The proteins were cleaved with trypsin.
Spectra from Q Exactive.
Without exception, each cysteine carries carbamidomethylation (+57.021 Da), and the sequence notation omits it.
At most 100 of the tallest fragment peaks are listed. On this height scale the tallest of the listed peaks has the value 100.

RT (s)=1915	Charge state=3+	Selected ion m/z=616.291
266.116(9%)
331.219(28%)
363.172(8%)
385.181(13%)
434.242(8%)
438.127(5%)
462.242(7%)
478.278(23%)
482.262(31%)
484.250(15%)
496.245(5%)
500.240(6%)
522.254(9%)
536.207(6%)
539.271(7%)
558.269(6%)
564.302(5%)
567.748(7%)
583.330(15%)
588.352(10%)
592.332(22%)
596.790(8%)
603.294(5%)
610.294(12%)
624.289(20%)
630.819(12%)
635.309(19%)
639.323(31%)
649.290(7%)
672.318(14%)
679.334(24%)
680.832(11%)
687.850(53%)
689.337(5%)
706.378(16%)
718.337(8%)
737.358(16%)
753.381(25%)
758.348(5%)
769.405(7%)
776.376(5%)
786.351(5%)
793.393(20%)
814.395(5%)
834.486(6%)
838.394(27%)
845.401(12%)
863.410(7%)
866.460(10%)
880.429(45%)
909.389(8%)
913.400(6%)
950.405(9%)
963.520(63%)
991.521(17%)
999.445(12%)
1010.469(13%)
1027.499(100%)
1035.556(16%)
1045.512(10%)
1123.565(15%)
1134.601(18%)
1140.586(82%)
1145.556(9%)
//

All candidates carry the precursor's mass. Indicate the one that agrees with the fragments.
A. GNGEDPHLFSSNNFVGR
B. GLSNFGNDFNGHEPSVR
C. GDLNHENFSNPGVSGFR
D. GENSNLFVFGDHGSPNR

The answer is A.

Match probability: 99%
Peak labels: 478.278 = y(4) | 630.819 = y(11)-17(2+) | 639.323 = y(11)(2+) | 679.334 = y(12)-17(2+) | 687.850 = y(12)(2+) | 689.337 = y(6)-17 | 776.376 = y(7)-17 | 793.393 = y(7) | 838.394 = y(15)(2+) | 863.410 = y(8)-17 | 880.429 = y(8) | 950.405 = b(9)-17 | 1010.469 = y(9)-17 | 1027.499 = y(9) | 1123.565 = y(10)-17 | 1140.586 = y(10)